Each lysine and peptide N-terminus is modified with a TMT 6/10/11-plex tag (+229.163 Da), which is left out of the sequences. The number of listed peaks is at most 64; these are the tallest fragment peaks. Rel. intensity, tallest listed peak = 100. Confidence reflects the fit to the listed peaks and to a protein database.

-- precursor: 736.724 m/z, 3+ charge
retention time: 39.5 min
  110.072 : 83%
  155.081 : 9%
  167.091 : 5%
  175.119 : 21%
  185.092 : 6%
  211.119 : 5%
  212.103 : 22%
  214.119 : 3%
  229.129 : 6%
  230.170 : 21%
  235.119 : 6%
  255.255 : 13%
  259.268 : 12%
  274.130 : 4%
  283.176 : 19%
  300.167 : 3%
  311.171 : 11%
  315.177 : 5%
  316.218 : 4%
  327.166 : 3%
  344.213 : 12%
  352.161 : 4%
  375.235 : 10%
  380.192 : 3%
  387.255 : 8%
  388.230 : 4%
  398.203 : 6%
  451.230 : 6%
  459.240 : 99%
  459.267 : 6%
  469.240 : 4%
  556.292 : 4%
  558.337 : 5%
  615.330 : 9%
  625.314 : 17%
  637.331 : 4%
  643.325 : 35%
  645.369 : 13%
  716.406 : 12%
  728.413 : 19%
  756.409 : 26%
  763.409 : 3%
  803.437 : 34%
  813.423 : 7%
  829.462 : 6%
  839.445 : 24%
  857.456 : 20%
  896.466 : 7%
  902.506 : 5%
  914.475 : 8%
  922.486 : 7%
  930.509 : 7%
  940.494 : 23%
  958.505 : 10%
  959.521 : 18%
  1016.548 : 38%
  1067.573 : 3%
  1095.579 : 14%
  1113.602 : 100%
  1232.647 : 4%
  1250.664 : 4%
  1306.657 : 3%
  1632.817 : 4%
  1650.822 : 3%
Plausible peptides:
1. NDPSLTTHPGGVSASVAAAAR 99%
Modifications: only the fixed ones
Elemental formula: C90[13C]4H155N28[15N]O32
Theoretical neutral mass: 2207.1497 Da
Intensity explained: 82%
Backbone bonds with an ion: 18 of 20
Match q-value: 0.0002
Source protein: SMP domain-containing protein (KIW84_063984, A0A9D5A5J4)
Protein's organism: Pisum sativum
Peak assignments:
H immonium 110.072
internal-PG 155.081
y1 175.119
internal-PS 185.092
internal-PGG 212.103
internal-GGV 214.119
y2-NH3 229.129
tag ion 230.170
internal-HP 235.119
y3-NH3 300.167
internal-PGGV 311.171
a1 316.218
b1 344.213
y4 388.230
internal-PGGVS 398.203
b2 459.240
y5 459.267
internal-PGGVSA 469.240
b3 556.292
y6 558.337
a4 615.330
internal-PSLTTH 637.331
b4 643.325
y7 645.369
y8 716.406
a5 728.413
b5 756.409
y9 803.437
a6 829.462
b6-H2O 839.445
b6 857.456
y10 902.506
a7 930.509
b7-H2O 940.494
b7 958.505
y11 959.521
y12 1016.548
y13 1113.602
y14-H2O 1232.647
y14 1250.664
b11 1306.657
b15-H2O 1632.817
b15 1650.822

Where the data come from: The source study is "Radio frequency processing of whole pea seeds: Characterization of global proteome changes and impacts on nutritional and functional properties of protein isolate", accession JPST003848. The sample is from Lathyrus oleraceus subsp. oleraceus. Sample conditions: material: seed protein isolate. Digestion: trypsin. Tandem mass spectra were obtained on Q Exactive.